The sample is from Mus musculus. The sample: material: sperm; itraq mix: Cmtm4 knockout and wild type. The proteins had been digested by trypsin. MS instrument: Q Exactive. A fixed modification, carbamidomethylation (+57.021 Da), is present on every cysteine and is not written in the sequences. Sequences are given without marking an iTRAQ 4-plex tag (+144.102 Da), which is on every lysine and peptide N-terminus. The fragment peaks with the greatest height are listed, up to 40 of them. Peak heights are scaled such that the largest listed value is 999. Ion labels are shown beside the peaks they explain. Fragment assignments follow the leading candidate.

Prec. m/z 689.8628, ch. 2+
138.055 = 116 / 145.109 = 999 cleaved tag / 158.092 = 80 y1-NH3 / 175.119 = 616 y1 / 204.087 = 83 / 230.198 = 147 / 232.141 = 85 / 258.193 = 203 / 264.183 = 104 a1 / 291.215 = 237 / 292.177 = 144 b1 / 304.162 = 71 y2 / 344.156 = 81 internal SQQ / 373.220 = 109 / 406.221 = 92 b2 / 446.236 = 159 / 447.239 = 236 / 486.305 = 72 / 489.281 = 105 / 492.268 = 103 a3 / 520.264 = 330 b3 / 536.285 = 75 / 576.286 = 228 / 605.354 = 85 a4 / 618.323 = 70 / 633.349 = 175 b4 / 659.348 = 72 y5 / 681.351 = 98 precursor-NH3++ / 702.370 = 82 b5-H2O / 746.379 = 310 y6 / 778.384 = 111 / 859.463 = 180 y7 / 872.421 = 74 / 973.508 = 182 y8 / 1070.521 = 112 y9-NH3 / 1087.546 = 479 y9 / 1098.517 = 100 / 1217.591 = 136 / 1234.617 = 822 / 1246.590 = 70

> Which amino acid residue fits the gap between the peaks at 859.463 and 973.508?
The two peaks differ by 114.045; this matches asparagine (N), residue mass 114.043.

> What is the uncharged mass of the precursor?
With 1.00728 as the proton mass, (m/z − 1.00728) × 2 = 1377.711 Da.

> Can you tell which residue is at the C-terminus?
The residue is arginine (R).

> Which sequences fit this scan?
1. FNNLSQQVER, probability 0.99

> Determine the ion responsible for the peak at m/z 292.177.
The peak at m/z 292.177 belongs to b1, i.e. the first residue (F), charge 1+.

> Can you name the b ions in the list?
b1, b2, b3 and b4.

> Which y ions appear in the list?
y1, y2, y5, y6, y7, y8 and y9.